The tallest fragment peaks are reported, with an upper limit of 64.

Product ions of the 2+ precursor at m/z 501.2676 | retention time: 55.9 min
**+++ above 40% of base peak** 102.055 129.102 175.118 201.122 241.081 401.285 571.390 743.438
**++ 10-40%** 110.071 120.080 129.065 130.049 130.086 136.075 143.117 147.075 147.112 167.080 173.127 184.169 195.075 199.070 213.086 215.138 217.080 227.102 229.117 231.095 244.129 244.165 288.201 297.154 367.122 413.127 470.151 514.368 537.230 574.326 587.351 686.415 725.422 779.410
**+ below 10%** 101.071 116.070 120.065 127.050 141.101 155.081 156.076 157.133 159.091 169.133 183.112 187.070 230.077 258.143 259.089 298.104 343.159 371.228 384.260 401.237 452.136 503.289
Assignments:
- 102.055: a1
- 175.118: y1
- 187.070: internal EG
- 230.077: internal GDG
- 231.095: a2
- 241.081: b2-18
- 259.089: b2
- 288.201: y2
- 298.104: b3-18
- 343.159: internal GDGI
- 384.260: y3-17
- 401.285: y3
- 413.127: b4-18
- 470.151: b5-18
- 514.368: y4
- 571.390: y5
- 686.415: y6
- 725.422: y7-18
- 743.438: y7
Leading candidate: EEGDGIIIR
Confidence: 99%
PTMs: none
Cleavages seen: 7 of 8
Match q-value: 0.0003
Source protein: SufD family Fe-S cluster assembly protein (GXM18_28580, A0ABX6JG54)
Protein positions: 46-54
Organism: Blautia producta

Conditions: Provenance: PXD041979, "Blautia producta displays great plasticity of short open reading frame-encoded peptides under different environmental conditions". The sample derives from Blautia producta ATCC 27340 = DSM 2950. These conditions combined YCFA or BHI medium, different pH values and supplements (yeast extract, short-chain fatty acids or LPS). Full proteomes and low-molecular-weight fractions (after acidic or basic depletion of large proteins) were analysed by bottom-up proteomics, and two conditions were also analysed by top-down proteomics. The proteins underwent trypsin digestion. Ions fragmented via HCD.